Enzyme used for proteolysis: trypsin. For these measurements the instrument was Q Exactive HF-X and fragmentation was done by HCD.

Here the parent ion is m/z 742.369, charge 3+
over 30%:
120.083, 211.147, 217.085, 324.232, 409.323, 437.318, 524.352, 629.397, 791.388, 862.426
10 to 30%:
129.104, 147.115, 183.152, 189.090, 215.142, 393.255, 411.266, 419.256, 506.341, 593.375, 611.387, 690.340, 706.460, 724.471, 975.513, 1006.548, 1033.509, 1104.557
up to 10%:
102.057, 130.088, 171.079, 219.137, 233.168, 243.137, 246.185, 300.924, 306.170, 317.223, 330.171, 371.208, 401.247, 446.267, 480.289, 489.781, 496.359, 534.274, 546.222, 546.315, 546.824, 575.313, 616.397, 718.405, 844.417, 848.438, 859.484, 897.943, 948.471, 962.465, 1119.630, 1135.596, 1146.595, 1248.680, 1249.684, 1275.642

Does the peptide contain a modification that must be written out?
Yes (deamidation on N6).

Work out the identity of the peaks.
147.115,y1 +K
371.208,y3 +HS
534.274,y4 +Y
718.405,y6 +AL
962.465,y8 +DE
1033.509,y9 +A
1146.595,y10 +L
1275.642,y11 +E
897.943,y16^2+
948.471,y17^2+ +T
217.085,b2 +SE
330.171,b3 +I
129.104,y1-18
130.088,y1-17
189.090,a2
102.057,immonium E
120.083,immonium F

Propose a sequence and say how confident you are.
SEITSN[Deamidated]GFLELADEALYHSK - 90%

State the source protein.
GGDEF domain-containing protein (CKN69_00085, A0A7Z8D0U9, Carnobacterium divergens), residues 347 to 366.